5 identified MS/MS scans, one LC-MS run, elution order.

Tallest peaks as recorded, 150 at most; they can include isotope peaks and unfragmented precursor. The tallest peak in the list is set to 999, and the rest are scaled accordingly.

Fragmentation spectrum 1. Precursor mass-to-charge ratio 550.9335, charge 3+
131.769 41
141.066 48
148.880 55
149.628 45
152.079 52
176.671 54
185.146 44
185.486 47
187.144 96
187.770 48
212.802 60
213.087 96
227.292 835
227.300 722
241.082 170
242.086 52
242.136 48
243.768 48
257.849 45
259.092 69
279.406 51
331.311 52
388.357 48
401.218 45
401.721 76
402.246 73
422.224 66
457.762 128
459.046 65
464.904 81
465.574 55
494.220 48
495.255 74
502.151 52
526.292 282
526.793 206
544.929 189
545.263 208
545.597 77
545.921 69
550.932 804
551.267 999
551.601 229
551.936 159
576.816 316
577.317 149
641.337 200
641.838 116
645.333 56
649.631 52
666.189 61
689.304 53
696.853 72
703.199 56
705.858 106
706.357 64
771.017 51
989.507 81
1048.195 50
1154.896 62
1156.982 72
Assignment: [Gln->pyro-Glu]-QEEETHIRNEQVR, 0.99
Theoretical neutral mass: 1649.7758 Da
Bond coverage: 9 of 12
Organism: Homo sapiens
Matched peaks: a2 (213.09), b2 (241.08), b2 13C (242.09), y6++ (401.22), y3 (402.25), y7++ (457.76), y8++ (526.29), y8++ 13C (526.79), prec-H2O+++ (544.93), prec-H2O+++ 13C (545.26), prec-H2O+++ 13C2 (545.60), prec+++ (550.93), prec+++ 13C (551.27), prec+++ 13C2 (551.60), prec+++ 13C3 (551.94), y9++ (576.82), y9++ 13C (577.32), y10++ (641.34), y10++ 13C (641.84), y5 (645.33), b11++ (689.30), y11-H2O++ (696.85), y11++ (705.86), y11++ 13C (706.36)

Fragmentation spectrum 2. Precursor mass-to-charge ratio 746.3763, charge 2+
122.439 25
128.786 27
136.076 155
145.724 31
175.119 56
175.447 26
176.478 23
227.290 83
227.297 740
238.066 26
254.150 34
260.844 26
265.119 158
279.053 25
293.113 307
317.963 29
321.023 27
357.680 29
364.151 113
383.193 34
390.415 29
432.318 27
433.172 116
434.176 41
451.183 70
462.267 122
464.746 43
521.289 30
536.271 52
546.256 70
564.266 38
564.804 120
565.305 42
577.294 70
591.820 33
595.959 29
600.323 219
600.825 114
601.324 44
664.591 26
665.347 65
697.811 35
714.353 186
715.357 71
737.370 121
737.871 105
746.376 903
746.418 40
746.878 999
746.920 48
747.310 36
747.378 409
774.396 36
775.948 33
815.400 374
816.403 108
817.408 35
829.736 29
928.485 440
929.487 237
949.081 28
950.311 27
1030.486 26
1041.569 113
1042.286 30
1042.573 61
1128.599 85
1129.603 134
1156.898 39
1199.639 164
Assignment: YEASILTHDSSIR, 0.99
Theoretical neutral mass: 1490.7365 Da
Bond coverage: 9 of 12
Organism: Homo sapiens
Matched peaks: imm(Y) (136.08), y1 (175.12), a2 (265.12), b2 (293.11), y6++ (357.68), b3 (364.15), b4-H2O (433.17), b4-H2O 13C (434.18), b4 (451.18), y4 (462.27), y8++ (464.75), y9++ (521.29), a5 (536.27), b5-H2O (546.26), b5 (564.27), y10++ (564.80), y10++ 13C (565.31), y5 (577.29), y11++ (600.32), y11++ 13C (600.83), y11++ 13C2 (601.32), y6 (714.35), y6 13C (715.36), prec-H2O++ (737.37), prec-H2O++ 13C (737.87), prec++ (746.38), prec++ 13C (746.88), prec++ 13C2 (747.38), y7 (815.40), y7 13C (816.40), y7 13C2 (817.41), y8 (928.49), y8 13C (929.49), b9 (1030.49), y9 (1041.57), y9 13C (1042.57), y10 (1128.60), y11 (1199.64)

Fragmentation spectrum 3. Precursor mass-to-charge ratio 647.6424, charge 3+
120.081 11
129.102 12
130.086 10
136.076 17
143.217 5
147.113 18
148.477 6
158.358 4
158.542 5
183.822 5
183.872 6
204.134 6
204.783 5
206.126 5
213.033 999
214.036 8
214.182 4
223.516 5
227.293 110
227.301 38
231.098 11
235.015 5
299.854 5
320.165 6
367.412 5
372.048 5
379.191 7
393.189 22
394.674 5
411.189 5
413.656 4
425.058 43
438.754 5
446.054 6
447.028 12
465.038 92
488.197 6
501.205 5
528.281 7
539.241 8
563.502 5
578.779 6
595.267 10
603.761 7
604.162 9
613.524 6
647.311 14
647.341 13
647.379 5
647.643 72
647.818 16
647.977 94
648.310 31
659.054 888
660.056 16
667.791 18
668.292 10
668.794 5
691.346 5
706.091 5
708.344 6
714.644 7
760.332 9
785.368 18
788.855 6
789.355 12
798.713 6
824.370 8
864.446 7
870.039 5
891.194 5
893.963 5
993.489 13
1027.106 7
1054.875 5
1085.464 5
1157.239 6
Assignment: NFRTEHYEEQIEAFK, 0.90
Theoretical neutral mass: 1939.9064 Da
Bond coverage: 8 of 14
Organism: Homo sapiens
Matched peaks: imm(F) (120.08), y1-H2O (129.10), y1-NH3 (130.09), imm(Y) (136.08), y1 (147.11), b6++ (393.19), b8++ (539.24), y9++ (578.78), b9++ (603.76), prec+++ (647.64), prec+++ 13C (647.98), prec+++ 13C2 (648.31), b10++ (667.79), b10++ 13C (668.29), b10++ 13C2 (668.79), b6 (785.37), b12++ (788.86), b12++ 13C (789.36), b13++ (824.37), y7 (864.45), y8 (993.49)

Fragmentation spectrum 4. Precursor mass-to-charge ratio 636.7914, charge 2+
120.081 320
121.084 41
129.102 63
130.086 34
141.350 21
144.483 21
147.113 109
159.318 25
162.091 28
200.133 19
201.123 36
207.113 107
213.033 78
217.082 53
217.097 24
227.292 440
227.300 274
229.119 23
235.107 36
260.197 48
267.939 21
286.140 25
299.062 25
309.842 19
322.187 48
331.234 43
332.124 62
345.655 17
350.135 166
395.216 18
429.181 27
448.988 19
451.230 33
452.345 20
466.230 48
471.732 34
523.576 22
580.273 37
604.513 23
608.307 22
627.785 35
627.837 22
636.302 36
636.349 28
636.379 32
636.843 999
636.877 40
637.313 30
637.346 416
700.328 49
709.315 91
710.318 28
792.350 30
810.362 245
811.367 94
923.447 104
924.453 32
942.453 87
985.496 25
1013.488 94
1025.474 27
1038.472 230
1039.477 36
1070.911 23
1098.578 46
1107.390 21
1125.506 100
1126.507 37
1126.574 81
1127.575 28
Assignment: FSDLTEEEFR, 0.99
Theoretical neutral mass: 1271.5670 Da
Bond coverage: 8 of 9
Organism: Homo sapiens
Matched peaks: imm(F) (120.08), imm(F) 13C (121.08), internal-DL-CO (201.12), a2 (207.11), b2-H2O (217.10), internal-DL (229.12), b2 (235.11), y2 (322.19), b3-H2O (332.12), b3 (350.14), y3 (451.23), y4 (580.27), prec-H2O++ (627.79), y5 (709.32), y5 13C (710.32), y6-H2O (792.35), y6 (810.36), y6 13C (811.37), y7 (923.45), y7 13C (924.45), y8 (1038.47), y8 13C (1039.48), y9 (1125.51), y9 13C (1126.51)

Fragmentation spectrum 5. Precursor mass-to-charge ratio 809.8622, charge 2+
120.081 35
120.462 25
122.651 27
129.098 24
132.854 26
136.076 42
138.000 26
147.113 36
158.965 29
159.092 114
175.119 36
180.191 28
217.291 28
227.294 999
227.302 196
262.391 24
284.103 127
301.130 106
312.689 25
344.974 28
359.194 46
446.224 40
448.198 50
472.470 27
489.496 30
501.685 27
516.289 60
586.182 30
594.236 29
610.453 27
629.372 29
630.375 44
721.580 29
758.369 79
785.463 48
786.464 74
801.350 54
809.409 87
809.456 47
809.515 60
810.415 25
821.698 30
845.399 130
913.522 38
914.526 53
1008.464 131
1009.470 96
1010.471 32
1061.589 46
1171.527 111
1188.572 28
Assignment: WNFYYSPQSSPDK, 0.99
Theoretical neutral mass: 1617.7100 Da
Bond coverage: 8 of 12
Organism: Homo sapiens
Matched peaks: imm(F) (120.08), imm(Y) (136.08), y1 (147.11), imm(W) (159.09), b2-NH3 (284.10), b2 (301.13), y3 (359.19), y4 (446.22), b3 (448.20), b4-NH3 (594.24), y7 (758.37), prec-NH3++ (801.35), y8 (845.40), y9 (1008.46), y9 13C (1009.47), y9 13C2 (1010.47), y10 (1171.53)
Likely also present: GGVNDNFQGVLQNVR, charge 2, m/z 808.91; its peaks: y1 (175.12), y4 (516.29), y5 (629.37), y7 (785.46), y8 (913.52)

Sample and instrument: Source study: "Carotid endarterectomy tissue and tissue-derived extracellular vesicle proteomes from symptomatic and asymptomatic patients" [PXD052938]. Sample from Homo sapiens. Digestion: trypsin. For these measurements the instrument was Orbitrap Exploris 480 and fragmentation was done by HCD.